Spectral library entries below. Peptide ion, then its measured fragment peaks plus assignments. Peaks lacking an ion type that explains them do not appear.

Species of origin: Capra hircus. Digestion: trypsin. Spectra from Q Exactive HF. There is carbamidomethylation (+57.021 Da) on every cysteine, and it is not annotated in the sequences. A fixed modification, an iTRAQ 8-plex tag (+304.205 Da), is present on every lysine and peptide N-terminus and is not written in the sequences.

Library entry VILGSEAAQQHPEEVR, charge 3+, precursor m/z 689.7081
101.0710 [21%] "immonium Q", 102.0550 [16%] "immonium E", 110.0713 [61%] "immonium H", 158.0922 [5%] "y1-NH3+", 175.1191 [23%] "y1+"
200.1029 [6%] "internal AQ", 227.1026 [6%] "internal PE", 235.1191 [5%] "internal HP", 274.1877 [35%] "y2+", 288.1201 [4%] "internal SEA"
356.1455 [12%] "internal PEE", 376.2822 [9%] "a1+", 383.6967 [5%] "y6++", 403.2294 [8%] "y3+", 404.2776 [66%] "b1+"
455.2141 [6%] "internal PEEV", 489.3674 [5%] "a2+", 517.3617 [48%] "b2+", 532.2726 [5%] "y4+", 612.3000 [10%] "y5-NH3+"
629.3260 [100%] "y5+", 630.4469 [20%] "b3+", 687.4668 [15%] "b4+", 749.3583 [4%] "y6-NH3+", 756.4903 [11%] "b5-H2O+"
766.3849 [35%] "y6+", 774.4997 [11%] "b5+", 877.4196 [9%] "y7-NH3+", 885.5312 [4%] "b6-H2O+", 894.4438 [19%] "y7+"
903.5421 [23%] "b6+", 974.5795 [17%] "b7+", 1005.4769 [8%] "y8-NH3+", 1022.5033 [13%] "y8+", 1045.6162 [10%] "b8+"
1093.5383 [13%] "y9+", 1164.5725 [9%] "y10+", 1173.6725 [5%] "b9+", 1437.6777 [8%] "y13+", 1550.7599 [4%] "y14+"
Estimated probability: 99%